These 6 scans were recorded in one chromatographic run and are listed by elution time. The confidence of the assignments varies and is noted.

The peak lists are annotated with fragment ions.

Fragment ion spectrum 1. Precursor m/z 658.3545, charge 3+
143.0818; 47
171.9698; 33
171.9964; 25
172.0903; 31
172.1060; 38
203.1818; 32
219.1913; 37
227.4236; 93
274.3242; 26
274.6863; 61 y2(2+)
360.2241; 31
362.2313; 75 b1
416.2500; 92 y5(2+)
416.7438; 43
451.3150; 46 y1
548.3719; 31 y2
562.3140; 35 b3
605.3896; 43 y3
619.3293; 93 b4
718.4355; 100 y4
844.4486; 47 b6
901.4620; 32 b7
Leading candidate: (+304.21)-GP(+15.99)SGPQGPSGP(+15.99)P(+15.99)GPK(+304.21) (confidence 0.55); or (+304.21)-GP(+15.99)SGPQGP(+15.99)SGPP(+15.99)GPK(+304.21) (confidence 0.20)
The site of the modification is ambiguous.
Observed mass: 1972.042 Da

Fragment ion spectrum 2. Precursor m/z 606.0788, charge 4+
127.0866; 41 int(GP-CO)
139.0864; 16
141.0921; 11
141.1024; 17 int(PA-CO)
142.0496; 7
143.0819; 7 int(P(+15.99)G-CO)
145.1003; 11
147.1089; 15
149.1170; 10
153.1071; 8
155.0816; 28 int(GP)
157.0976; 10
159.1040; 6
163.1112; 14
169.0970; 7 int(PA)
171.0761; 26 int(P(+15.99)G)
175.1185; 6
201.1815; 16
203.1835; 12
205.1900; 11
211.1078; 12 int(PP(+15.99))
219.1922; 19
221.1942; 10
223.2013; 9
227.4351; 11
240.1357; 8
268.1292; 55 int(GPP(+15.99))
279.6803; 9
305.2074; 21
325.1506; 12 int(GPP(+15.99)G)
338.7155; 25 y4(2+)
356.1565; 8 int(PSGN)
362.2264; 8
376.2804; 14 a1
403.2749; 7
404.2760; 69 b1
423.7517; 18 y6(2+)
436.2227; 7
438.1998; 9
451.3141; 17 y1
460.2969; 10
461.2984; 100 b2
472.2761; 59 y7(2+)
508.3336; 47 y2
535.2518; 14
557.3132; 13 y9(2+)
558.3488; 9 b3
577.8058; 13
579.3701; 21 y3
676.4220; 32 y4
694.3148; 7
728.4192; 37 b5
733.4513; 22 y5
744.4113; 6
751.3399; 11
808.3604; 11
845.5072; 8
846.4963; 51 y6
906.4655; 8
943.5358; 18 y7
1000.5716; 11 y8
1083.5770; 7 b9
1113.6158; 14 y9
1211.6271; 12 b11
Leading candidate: (+304.21)-VGPP(+15.99)GPSGNAGPP(+15.99)GPP(+15.99)GPAGK(+304.21) (confidence 0.75)
Observed mass: 2420.286 Da

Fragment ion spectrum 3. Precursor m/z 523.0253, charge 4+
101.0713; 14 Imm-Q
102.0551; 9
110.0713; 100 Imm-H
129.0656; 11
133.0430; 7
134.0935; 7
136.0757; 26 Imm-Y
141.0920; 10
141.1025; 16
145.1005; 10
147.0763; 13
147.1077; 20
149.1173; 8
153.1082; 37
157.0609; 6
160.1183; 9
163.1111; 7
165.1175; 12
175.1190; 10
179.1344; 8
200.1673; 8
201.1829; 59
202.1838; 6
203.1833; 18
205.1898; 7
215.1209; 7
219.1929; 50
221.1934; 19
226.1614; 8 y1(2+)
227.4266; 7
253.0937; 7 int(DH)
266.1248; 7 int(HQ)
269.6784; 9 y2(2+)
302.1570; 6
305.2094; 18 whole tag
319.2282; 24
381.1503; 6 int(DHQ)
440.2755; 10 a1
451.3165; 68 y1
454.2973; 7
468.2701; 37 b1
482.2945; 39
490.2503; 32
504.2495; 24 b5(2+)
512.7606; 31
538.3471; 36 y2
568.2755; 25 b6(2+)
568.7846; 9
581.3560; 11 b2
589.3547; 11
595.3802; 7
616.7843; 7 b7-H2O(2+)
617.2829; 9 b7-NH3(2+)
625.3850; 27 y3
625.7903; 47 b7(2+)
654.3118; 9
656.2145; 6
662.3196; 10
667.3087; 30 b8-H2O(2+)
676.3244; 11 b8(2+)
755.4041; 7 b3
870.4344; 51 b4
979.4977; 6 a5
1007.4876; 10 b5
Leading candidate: (+304.21)-YIC(+71.04)DHQDTLSSK(+304.21) (confidence 0.90)
Share of listed intensity explained: 52% | Observed mass: 2088.072 Da

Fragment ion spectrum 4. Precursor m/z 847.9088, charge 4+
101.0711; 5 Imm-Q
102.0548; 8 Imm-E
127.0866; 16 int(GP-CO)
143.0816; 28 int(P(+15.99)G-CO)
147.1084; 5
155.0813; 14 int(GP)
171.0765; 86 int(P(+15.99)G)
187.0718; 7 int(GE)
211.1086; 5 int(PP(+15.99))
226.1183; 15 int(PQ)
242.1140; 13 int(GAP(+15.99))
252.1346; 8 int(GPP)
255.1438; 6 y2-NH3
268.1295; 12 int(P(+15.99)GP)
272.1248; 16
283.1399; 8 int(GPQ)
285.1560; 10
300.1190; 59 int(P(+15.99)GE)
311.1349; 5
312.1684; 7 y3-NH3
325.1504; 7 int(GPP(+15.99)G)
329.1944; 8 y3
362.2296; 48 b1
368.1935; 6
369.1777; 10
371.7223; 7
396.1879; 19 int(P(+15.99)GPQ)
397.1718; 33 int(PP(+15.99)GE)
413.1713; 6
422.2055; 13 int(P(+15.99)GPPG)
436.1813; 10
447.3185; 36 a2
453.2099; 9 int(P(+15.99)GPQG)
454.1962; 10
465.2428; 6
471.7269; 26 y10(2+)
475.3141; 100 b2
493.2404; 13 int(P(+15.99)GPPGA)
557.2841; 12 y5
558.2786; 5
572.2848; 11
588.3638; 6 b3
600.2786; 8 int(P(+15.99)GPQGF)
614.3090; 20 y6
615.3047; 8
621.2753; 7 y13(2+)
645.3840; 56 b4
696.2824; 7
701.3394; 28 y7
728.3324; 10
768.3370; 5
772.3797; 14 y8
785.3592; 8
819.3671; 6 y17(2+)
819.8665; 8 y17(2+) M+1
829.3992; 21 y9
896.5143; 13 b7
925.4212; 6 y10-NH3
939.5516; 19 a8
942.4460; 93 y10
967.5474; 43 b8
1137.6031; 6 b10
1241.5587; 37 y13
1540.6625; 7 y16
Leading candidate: (+304.21)-GLP(+15.99)GPPGAP(+15.99)GPQGFQGPP(+15.99)GEP(+15.99)GEP(+15.99)GASGPMGPR (confidence 0.70)
Observed mass: 3387.606 Da

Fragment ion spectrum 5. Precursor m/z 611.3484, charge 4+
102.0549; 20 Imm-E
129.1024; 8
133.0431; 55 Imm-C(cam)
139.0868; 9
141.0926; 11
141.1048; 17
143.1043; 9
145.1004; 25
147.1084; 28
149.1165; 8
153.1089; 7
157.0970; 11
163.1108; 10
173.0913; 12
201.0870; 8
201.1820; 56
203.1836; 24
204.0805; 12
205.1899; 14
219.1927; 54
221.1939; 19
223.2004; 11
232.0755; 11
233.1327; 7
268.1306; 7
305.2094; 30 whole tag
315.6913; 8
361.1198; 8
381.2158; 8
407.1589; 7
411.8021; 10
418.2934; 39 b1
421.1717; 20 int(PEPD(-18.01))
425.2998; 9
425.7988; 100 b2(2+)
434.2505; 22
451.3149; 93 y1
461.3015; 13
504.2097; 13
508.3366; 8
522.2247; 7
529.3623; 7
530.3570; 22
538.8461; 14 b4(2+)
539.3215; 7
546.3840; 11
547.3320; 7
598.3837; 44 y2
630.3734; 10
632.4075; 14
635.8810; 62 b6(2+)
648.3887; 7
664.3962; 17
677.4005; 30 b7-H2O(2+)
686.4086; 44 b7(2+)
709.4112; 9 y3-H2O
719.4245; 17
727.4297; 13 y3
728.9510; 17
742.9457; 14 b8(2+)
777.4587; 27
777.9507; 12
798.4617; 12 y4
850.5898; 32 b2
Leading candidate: (+304.21)-LK(+304.21)PEPD(-18.01)TLC(+57.02)AEFK(+304.21) (confidence 0.75); or (+304.21)-LK(+304.21)PEPDT(-18.01)LC(+57.02)AEFK(+304.21) (confidence 0.10)
The site of the modification is ambiguous.
Observed mass: 2441.364 Da

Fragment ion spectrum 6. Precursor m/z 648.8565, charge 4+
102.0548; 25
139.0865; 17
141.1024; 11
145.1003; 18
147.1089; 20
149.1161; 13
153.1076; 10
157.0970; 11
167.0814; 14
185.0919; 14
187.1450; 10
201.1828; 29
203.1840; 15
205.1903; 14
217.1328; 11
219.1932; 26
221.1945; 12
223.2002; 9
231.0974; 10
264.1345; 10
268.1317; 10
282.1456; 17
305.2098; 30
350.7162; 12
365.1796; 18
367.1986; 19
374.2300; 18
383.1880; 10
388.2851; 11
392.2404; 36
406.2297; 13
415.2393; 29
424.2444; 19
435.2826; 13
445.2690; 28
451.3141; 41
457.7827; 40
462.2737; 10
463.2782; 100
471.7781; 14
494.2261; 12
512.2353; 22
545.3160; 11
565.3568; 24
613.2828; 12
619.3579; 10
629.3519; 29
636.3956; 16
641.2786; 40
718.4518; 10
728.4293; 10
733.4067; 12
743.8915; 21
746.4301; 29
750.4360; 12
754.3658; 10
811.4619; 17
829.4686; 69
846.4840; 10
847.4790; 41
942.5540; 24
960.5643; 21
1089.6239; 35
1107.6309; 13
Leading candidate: unknown
Observed mass: 2591.397 Da

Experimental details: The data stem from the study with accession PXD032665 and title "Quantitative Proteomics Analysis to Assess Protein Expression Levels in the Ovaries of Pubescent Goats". Sample from Capra hircus. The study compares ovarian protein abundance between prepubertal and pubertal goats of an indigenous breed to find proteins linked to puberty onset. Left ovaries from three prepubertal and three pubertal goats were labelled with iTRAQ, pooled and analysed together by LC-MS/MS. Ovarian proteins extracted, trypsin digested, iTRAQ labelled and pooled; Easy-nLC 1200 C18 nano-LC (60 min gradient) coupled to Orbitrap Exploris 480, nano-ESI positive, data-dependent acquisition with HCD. Sample details: strain: Anhui white goat; material: ovary; itraq mix: prepubertal and pubertal ovaries. The peptides result from digestion with trypsin.